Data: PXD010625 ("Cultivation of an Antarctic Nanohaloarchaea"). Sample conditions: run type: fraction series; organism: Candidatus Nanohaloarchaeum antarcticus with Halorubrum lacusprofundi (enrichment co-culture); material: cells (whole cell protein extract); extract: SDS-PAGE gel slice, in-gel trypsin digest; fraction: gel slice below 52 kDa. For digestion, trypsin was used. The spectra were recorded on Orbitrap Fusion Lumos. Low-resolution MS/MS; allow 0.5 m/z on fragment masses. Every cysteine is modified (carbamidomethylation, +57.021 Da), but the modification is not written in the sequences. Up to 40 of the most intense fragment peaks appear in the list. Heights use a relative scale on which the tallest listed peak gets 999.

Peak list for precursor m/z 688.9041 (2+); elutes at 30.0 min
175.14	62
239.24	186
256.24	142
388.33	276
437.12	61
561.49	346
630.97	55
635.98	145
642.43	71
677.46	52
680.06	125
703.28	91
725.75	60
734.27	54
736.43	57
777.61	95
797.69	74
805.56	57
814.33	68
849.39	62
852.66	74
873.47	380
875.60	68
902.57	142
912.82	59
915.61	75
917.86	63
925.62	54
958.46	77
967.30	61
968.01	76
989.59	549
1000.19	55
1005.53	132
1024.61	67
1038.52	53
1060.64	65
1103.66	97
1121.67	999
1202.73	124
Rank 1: VRPPLTLPDAAAR
How sure: 99%
Elemental formula: C61H105N19O17
Mass error: +0.0 ppm
Explained intensity: 59%
Cleavages seen: 7 of 12
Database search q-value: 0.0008
Neutral mass: 1375.794 Da
Order not fixed by the main ion series: V1-R2, P4-L5, T6-L7, P8-D9
Annotation:
y1	175.14
b2-NH3	239.24
b2	256.24
y4	388.33
y11++	561.49
precursor-H2O++	680.06
b7	777.61
y8	814.33
b9	989.59
y10	1024.61
b10	1060.64
y11-H2O or a11	1103.66
y11	1121.67
b12	1202.73